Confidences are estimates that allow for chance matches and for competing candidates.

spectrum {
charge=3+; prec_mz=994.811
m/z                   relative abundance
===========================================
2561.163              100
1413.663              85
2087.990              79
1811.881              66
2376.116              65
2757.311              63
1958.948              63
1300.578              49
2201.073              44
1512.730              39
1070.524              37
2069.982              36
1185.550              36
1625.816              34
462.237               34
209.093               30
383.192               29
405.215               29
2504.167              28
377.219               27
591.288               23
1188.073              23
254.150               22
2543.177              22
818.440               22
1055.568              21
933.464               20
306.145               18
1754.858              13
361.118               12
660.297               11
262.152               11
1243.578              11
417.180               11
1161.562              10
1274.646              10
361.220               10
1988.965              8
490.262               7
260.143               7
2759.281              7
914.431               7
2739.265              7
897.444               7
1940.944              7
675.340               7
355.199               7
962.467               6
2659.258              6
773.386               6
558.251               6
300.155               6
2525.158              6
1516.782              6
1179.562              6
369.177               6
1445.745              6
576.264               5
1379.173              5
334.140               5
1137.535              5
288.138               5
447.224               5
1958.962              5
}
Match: QPPVGEC[+71.0371]IEFGELVLDDHDNLTEVSR [90%]
Mods: propionamide on C7; Chemical formula: C128H200N34O46S; Theoretical neutral mass: 2981.4077 Da; Intensity explained: 73%; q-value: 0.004; Organism: Sordaria macrospora; Stretches of unproven order: Q1-P2, P3-G5, N20-T22, S25-R26
Peak annotations: 209.093 b2-NH3, 254.150 internal PVG, 260.143 internal C[+71.0371]I-CO, 262.152 y2, 288.138 internal C[+71.0371]I, 300.155 internal GEL, 306.145 b3-NH3, 334.140 internal EFG, 361.118 internal GEC[+71.0371], 361.220 y3, 383.192 internal PVGE, 405.215 b4-NH3, 417.180 internal EC[+71.0371]I, 447.224 internal IEFG, 462.237 b5-NH3, 490.262 y4, 818.440 y7, 897.444 y16-H2O^2+, 933.464 y8, 1070.524 y9, 1179.562 y20-NH3^2+, 1185.550 y10, 1188.073 y20^2+, 1243.578 y21-H2O^2+, 1300.578 y11, 1413.663 y12, 1512.730 y13, 1625.816 y14, 1754.858 y15, 1811.881 y16, 1940.944 y17-H2O, 1958.948 y17, 2069.982 y18-H2O, 2087.990 y18, 2201.073 y19, 2504.167 y21, 2543.177 y22-H2O, 2757.311 y24

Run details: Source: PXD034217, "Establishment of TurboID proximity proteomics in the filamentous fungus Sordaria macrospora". The sample was prepared from Sordaria macrospora. Mycelium ground in liquid nitrogen, lysed, SDS-denatured; biotinylated proteins enriched on Strep-Tactin Sepharose, short SDS-PAGE, in-gel trypsin digest, C18 StageTips; nanoLC C18 50 cm, Q Exactive HF, HCD, label-free quantification (MaxQuant). Sample details: material: mycelium; medium: Sordaria Westergaard's medium with 50 nM biotin and 40 mg/L arginine; time: 4 days growth; treatment: biotin boost 10 µM, 30 min; extract: biotin affinity purification (Strep-Tactin). Protein digestion was performed with trypsin. Spectrometer: Q Exactive HF. Where isotope peaks gave a fragment's charge, it was converted to its singly charged m/z.